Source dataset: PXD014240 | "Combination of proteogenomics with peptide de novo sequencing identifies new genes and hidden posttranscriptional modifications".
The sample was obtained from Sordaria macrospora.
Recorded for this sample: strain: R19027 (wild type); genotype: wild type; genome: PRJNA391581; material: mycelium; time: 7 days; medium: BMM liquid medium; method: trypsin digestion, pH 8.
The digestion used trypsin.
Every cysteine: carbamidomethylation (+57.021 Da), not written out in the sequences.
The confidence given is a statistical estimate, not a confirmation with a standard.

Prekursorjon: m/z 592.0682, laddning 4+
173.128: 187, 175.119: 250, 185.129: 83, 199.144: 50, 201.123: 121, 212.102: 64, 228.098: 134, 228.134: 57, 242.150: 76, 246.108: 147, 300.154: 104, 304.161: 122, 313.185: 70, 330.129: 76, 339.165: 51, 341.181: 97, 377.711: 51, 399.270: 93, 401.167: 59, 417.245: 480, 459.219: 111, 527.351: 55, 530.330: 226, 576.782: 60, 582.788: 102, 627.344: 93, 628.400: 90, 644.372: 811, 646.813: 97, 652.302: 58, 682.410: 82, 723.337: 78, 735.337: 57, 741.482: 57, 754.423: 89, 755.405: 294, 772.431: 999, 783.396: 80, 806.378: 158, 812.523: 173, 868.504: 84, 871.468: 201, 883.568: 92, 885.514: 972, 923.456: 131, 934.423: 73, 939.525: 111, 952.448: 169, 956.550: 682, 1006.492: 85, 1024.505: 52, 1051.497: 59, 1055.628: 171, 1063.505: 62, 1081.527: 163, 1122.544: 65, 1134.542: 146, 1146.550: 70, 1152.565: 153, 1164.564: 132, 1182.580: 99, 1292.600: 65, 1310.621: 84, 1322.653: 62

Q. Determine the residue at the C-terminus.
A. Arginine (R)

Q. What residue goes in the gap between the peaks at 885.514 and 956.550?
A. Difference 71.036, in line with alanine (A) (residue mass 71.037).

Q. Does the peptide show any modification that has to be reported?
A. No, there is none to report.

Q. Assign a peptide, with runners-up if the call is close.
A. SASIAQVHDTATQVALQNIIER [0.99]

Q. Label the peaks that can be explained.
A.
175.12  y1
304.16  y2
417.25  y3
530.33  y4
644.37  y5
772.43  y6
885.51  y7
956.55  y8
1055.63  y9
246.11  b3
1081.53  b11
1182.58  b12
1310.62  b13
627.34  y5-17
754.42  y6-18
755.41  y6-17
377.71  y6-18(2+)
939.53  y8-17
228.10  b3-18
341.18  b4-18
1164.56  b12-18
582.79  b12-18(2+)
646.81  b13-18(2+)
173.13  SI-28 internal
185.13  IA internal
201.12  SI internal
228.13  QV internal
242.15  LQ internal
313.19  IAQ internal
Likely also present: ADLAALTPAIVK [z=2] - b3 300.15, y5 527.35, y6 628.40, y7 741.48, y8 812.52